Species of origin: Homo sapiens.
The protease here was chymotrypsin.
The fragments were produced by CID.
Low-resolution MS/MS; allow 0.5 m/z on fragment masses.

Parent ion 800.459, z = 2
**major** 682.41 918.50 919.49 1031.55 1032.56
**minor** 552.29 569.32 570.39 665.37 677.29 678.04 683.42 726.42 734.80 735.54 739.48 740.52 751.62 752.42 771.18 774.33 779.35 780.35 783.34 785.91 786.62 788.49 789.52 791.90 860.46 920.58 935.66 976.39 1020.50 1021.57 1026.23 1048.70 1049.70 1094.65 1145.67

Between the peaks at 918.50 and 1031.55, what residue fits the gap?
Gap 113.05: leucine or isoleucine (L/I), residue mass 113.08.

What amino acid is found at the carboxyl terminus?
The residue is leucine or isoleucine (L/I).

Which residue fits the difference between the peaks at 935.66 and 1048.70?
The two peaks differ by 113.04; this matches leucine or isoleucine (L/I), residue mass 113.08.

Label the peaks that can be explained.
y8: 918.50
y9 +L: 1031.55
b5: 569.32
b6 +L: 682.41
b7 +P: 779.35
b8 +R: 935.66
b9 +L: 1048.70
y6 or b6-NH3: 665.37
b5 M+1: 570.39
b6 M+1: 683.42
y9 M+1: 1032.56
b9 M+1: 1049.70

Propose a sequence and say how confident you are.
VLDQILPRLGFTDL (confidence 0.99)

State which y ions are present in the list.
y8 and y9.

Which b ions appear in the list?
b5, b6, b7, b8 and b9.

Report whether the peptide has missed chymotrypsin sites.
It contains 3, located after L2, L9 and F11.